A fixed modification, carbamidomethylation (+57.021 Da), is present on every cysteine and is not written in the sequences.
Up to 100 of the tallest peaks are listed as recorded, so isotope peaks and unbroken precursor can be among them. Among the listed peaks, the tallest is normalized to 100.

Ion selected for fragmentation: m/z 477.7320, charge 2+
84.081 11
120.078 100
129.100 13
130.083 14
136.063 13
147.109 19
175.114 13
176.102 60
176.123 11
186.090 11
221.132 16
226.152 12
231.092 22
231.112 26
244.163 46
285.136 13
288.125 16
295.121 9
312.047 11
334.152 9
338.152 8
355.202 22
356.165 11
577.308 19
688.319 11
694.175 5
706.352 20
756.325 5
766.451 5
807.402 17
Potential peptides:
- FTEGFEPK (confident, 99%)
Chemical formula: C45H63N9O14
Calculated monoisotopic mass: 953.4494 Da
Precursor mass error: -0.0 ppm
Intensity explained: 33%
Cleavages seen: 4 of 7
Precursor neutral mass: 953.449 Da
Ion assignments:
  84.081 immonium K-NH3
  221.132 a2
  231.112 b2-H2O
  244.163 y2
  355.202 y3-H2O
  577.308 y5
  688.319 y6-H2O
  706.352 y6
  807.402 y7

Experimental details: The sample was taken from Klebsiella pneumoniae. Recorded for this sample: extract: phosphopeptide enrichment. enzyme=trypsin. The mass spectrometer used for acquisition was TripleTOF 5600.